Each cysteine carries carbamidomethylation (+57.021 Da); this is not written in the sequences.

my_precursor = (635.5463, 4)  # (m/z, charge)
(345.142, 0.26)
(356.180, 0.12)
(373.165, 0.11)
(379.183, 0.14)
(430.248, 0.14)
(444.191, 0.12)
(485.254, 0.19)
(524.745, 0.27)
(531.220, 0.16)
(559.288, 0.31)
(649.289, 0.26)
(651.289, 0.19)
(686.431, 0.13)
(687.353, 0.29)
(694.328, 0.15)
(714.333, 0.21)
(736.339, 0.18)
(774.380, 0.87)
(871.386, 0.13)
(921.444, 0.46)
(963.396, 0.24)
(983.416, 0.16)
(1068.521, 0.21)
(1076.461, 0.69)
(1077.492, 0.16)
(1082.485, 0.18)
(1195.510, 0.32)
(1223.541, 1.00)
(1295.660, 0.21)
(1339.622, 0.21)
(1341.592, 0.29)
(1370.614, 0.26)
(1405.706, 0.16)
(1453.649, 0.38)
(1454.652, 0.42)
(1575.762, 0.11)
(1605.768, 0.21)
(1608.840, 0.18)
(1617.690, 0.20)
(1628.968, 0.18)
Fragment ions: y3 = 430.248, y4 = 559.288, y5 = 687.353, y6 = 774.380, y7 = 921.444, y8 = 1068.521, b5 = 649.289, b8 = 963.396, b9 = 1076.461, b10 = 1223.541, b11 = 1370.614, b12++ = 736.339, y6-NH3++ = 379.183, b12-H2O = 1453.649, internal SQE = 345.142, internal QEW = 444.191, internal SQEW = 531.220, b12-H2O 13C = 1454.652
ID: ICTHHPGCLFFTFFSQEWPK
Estimated probability: 99%
Not ruled out: none found
Monoisotopic mass: 2538.1613 Da | Mass error: -2.0 ppm | Share of listed intensity explained: 61% | Bonds covered: 11 of 19 | From protein: Coagulation factor XI (F11, P03951) | Location: 229-248 | Taxon: Homo sapiens | Measured neutral mass: 2538.156 Da | Stretches of unproven order: I1-H5, P6-C8, W18-K20

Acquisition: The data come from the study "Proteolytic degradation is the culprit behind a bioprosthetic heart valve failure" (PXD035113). The sample analysed here came from Homo sapiens. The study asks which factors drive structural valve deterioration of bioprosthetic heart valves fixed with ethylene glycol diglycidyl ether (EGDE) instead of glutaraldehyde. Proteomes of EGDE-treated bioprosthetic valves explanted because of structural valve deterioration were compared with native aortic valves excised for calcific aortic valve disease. Protein cleavage by trypsin. Acquisition was done on maXis.